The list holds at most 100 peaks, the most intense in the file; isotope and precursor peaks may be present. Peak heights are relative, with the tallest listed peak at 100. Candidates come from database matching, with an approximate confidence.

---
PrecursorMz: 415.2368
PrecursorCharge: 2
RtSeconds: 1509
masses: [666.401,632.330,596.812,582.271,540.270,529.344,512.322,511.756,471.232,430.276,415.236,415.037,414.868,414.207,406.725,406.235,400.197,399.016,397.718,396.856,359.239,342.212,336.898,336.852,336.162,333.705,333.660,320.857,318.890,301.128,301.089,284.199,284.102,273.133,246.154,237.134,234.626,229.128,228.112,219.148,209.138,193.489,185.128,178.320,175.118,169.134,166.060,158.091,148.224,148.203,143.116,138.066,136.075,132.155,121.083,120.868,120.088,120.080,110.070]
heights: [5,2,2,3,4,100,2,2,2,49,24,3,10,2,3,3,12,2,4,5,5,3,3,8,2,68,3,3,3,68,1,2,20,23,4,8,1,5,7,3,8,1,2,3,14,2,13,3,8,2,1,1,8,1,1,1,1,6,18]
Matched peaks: imm. H = 110.070; imm. Y = 136.075; y1-NH3+ = 158.091; y1+ = 175.118; int(AI) = 185.128; int(HV-CO) = 209.138; y2-NH3+ = 229.128; int(HV) = 237.134; y2+ = 246.154; a2+ = 273.133; b2+ = 301.128; y6++ = 333.705; y3-NH3+ = 342.212; y3+ = 359.239; b3+ = 400.197; precursor-H2O++ = 406.235; precursor-NH3++ = 406.725; precursor++ = 415.236; y4+ = 430.276; b4+ = 471.232; y5-NH3+ = 512.322; y5+ = 529.344; y6+ = 666.401
Match: YHVAIAR, 99%
Chemical formula: C38H60N12O9
Theoretical neutral mass: 828.4606 Da
Backbone bonds with an ion: 6 of 6
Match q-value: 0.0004
Order not fixed by the main ion series: none

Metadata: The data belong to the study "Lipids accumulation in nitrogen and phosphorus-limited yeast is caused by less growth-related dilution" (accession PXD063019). Species in the dataset: Yarrowia lipolytica and Rhodotorula toruloides. Conditions of this sample: strain: IFO0880; material: cells; method: label-free data-dependent acquisition, Orbitrap Fusion Lumos. Digested with trypsin. Fragmentation mode: HCD.